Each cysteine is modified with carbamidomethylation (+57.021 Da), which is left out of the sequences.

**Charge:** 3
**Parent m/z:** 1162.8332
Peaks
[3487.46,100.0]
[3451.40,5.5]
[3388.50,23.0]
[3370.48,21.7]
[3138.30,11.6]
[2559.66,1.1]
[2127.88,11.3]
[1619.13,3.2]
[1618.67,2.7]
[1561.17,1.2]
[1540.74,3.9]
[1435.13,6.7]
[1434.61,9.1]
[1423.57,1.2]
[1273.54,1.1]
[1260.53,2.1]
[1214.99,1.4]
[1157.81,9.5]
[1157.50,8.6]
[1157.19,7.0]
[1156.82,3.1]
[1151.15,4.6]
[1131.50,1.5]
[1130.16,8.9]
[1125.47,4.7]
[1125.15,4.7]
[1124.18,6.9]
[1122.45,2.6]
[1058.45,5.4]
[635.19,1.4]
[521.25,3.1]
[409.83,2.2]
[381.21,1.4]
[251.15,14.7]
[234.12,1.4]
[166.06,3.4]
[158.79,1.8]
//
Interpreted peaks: y3 = 381.21, y10 = 1058.45, y12 = 1260.53, y13 = 1423.57, y19 = 2127.88, y26 2+ = 1434.61, y29 2+ = 1618.67, b2 = 251.15, b10 = 1131.50, b20 2+ = 1157.50, b21 2+ = 1214.99, y29-H3PO4 = 3138.30, b5-H3PO4 = 521.25, p-H3PO4 3+ = 1130.16, p-H2O 3+ = 1156.82
Putative peptide: LHS(ph)SNPNLSTLDFGEEKNYSDGSETSSEFSK
Assignment confidence: 0.40
Runners-up: LHSS(ph)NPNLSTLDFGEEKNYSDGSETSSEFSK (confidence 0.30); LHSSNPNLS(ph)TLDFGEEKNYSDGSETSSEFSK (confidence 0.10)
The peaks do not settle the modification site.
Organism: Homo sapiens
Measured neutral mass: 3485.478 Da

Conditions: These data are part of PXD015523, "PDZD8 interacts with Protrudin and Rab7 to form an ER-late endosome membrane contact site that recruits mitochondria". Species: Homo sapiens. Sample details: strain: HCT116; material: cells; treatment: DSP crosslinking; extract: immunoprecipitation, on-bead tryptic digest. Digested with trypsin. The mass spectrometer was Q Exactive Plus. Where isotope peaks gave a fragment's charge, it was converted to its singly charged m/z.